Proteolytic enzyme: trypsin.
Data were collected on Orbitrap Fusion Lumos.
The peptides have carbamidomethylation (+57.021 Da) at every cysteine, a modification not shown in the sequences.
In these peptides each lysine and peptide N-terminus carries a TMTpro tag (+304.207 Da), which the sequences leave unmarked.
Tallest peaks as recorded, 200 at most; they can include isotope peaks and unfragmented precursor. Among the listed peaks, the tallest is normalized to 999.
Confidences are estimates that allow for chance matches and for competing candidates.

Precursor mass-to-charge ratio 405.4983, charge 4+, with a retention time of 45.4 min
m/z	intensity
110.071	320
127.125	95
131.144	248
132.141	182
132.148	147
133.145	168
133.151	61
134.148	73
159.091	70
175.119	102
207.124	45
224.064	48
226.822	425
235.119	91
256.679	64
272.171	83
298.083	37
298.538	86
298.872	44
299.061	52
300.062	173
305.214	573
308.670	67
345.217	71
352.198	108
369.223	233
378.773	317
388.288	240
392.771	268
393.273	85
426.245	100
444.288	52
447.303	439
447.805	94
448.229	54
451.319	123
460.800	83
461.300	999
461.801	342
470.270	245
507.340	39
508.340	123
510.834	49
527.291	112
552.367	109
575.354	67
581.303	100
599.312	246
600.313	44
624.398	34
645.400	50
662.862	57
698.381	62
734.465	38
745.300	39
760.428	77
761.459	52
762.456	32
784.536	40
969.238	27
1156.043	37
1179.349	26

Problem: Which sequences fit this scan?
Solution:
1. RPLLHVETPPR | 0.99

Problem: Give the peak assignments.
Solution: imm H (110.071); reporter (127.125); reporter (131.144); reporter (132.141); reporter (132.148); reporter (133.145); reporter (133.151); reporter (134.148); y1+ (175.119); y2+ (272.171); tag ion (305.214); y3-NH3+ (352.198); y3+ (369.223); b4++ (392.771); b4++ 13C (393.273); b5++ (461.300); b5++ 13C (461.801); y4+ (470.270); b6++ (510.834); b7++ (575.354); y5-H2O+ (581.303); y5+ (599.312); y5+ 13C (600.313); y6+ (698.381); b4+ (784.536)

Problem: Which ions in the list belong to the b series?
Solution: b4, b5, b6 and b7.